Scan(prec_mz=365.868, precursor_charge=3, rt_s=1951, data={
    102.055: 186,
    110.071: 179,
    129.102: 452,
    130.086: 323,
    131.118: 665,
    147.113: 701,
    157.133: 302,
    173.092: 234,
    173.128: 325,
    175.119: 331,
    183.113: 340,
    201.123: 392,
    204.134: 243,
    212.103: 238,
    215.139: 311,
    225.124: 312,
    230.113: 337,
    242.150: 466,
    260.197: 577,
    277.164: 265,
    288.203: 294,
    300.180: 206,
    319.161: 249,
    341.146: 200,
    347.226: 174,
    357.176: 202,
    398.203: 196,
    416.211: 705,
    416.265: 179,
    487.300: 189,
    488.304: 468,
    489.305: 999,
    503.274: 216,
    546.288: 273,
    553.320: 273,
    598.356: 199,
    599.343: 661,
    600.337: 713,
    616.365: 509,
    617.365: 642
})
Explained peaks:
102.055	Imm-E
110.071	Imm-H
173.092	a(2)
175.119	y(1)
277.164	y(5)(2+)
288.203	y(2)
341.146	b(4)-H2O
416.265	y(4)
553.320	y(5)
Potential peptides: {"AESAALHAGLR": "90%"}
Formula: C46H78N16O15
Theoretical neutral mass: 1094.5833 Da
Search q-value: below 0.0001
Observed mass: 1094.582 Da
Order not shown by the fragments: A1-L6, A8-G9

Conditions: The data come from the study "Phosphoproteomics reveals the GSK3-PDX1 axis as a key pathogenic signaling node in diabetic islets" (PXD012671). Organisms in this study: Homo sapiens and Mus musculus. Conditions of this sample: material: pancreatic islets. Digested with trypsin. Instrument = Q Exactive; fragmentation = HCD.